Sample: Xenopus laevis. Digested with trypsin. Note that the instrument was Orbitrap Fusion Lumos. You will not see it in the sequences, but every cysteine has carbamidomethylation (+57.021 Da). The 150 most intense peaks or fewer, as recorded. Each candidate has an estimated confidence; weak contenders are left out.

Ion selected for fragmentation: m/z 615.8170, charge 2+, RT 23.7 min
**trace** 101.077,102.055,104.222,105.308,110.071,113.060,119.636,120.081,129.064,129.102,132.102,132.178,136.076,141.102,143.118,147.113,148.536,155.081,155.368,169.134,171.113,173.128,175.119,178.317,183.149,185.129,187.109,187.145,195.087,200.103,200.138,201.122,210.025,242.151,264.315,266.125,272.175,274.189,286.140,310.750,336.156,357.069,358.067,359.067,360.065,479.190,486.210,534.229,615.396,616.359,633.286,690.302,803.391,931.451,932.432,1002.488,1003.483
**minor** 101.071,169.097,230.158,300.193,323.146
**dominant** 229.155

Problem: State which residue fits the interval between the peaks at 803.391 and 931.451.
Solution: It works out to 128.060, which fits glutamine (Q) (residue mass 128.059).

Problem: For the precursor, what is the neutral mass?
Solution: Using (m/z − 1.00728) × 2, the mass is 1229.619 Da.

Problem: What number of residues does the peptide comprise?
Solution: 11 amino acid residues.

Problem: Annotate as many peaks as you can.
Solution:
132.102 → y1
229.155 → y2
300.193 → y3
195.087 → b2
323.146 → b3
486.210 → b4
633.286 → b5
690.302 → b6
803.391 → b7
931.451 → b8
1002.488 → b9
141.102 → int(AP-CO)
143.118 → int(GI-CO)
169.097 → int(AP)
171.113 → int(GI)
200.103 → int(QA)
242.151 → int(IQ)
266.125 → int(HQ)
101.071 → imm(Q)
110.071 → imm(H)
120.081 → imm(F)
136.076 → imm(Y)
230.158 → y2 M+1
1003.483 → b9 M+1

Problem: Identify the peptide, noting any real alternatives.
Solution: GHQYFGIQAPL [99%]

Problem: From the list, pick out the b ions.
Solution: b2, b3, b4, b5, b6, b7, b8 and b9.